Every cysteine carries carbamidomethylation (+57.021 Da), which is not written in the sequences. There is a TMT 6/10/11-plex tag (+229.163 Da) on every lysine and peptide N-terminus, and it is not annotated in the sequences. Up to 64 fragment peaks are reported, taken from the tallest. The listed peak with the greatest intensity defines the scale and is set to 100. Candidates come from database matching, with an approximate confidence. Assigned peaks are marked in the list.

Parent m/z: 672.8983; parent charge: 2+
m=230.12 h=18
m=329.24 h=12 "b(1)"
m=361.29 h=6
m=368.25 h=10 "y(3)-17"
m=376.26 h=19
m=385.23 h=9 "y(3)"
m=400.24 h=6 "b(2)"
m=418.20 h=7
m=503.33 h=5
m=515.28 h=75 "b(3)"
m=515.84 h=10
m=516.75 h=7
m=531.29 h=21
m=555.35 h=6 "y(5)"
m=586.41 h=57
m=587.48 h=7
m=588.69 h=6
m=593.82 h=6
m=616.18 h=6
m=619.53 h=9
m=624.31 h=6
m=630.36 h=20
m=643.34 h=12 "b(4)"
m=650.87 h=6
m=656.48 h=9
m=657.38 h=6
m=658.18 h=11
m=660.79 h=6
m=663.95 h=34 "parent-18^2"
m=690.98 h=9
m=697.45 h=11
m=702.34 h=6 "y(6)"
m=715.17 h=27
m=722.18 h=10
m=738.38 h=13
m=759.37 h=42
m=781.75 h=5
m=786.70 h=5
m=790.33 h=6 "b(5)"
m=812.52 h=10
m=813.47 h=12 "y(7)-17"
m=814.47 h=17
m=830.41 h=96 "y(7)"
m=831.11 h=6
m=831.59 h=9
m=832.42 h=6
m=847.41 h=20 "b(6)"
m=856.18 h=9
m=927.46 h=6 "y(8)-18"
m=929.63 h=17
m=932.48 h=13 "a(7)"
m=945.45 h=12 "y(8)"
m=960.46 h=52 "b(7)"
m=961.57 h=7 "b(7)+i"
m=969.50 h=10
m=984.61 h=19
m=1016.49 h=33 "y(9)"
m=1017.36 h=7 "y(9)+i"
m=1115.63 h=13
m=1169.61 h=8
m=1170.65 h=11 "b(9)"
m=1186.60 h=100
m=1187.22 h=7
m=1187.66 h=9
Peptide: VADQFGIPIR
Chance of being right: 99%
Molecular formula: C59[13C]4H102N15[15N]O16
Calculated mass: 1343.7764 Da
Backbone bonds with an ion: 8 of 9
Protein's organism: Escherichia coli
Measured neutral mass: 1343.782 Da
Order not shown by the fragments: P8-I9

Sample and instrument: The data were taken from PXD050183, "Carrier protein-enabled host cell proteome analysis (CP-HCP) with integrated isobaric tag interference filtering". The sample was taken from Escherichia coli. Conditions of this sample: strain: DH5-alpha; material: cell lysate digest; medium: LB broth. Digestion enzyme: trypsin. Acquisition details: instrument Orbitrap Fusion, fragmentation CID. Fragment m/z values are accurate only to about 0.5.